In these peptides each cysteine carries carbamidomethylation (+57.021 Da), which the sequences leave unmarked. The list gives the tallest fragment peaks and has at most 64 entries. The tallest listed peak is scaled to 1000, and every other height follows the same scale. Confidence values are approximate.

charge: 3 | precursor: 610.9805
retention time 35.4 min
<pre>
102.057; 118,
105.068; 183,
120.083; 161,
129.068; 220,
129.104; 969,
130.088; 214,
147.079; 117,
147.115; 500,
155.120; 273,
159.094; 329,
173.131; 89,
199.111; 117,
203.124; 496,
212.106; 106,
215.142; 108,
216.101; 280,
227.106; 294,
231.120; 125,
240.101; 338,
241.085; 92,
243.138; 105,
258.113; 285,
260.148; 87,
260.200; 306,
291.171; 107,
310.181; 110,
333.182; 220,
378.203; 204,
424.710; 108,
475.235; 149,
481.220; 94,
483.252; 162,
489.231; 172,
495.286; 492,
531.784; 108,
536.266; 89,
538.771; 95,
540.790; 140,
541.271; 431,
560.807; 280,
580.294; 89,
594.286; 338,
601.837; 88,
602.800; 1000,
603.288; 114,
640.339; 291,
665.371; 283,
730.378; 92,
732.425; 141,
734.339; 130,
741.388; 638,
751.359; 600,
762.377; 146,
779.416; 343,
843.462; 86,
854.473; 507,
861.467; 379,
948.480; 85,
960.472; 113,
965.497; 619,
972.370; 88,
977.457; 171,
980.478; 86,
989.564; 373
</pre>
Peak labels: 129.104: y1-H2O | 741.388: y7 | 751.359: b8 | 854.473: y8 | 147.115: y1 | 541.271: y5 | 640.339: y6 | 216.101: b2 | 130.088: y1-NH3 | 378.203: y4 | 489.231: b10^2 | 977.457: b10 | 483.252: y9-H2O^2 | 762.377: b15-NH3^2 | 540.790: y10^2 | 102.057: imm(E) | 424.710: b9^2 | 531.784: y10-H2O^2 | 291.171: y3 | 481.220: b5 | 580.294: b6
Match: SQAGHVGNPELTVYSGSK, near certain, 99%
Chemical formula: C78H123N23O28
Error: +15.8 ppm
Bond coverage: 12 of 17
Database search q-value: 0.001
Specificity: one end was not made by the enzyme
Order taken from the database: S1-Q2, A3-H5, G7-N8, G16-S17

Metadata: Sample details: material: bacterial cells; medium: meat simulation medium; time: exponential growth phase. Peptides were produced with trypsin as the protease. Recorded with HCD fragmentation (instrument: Q Exactive HF-X).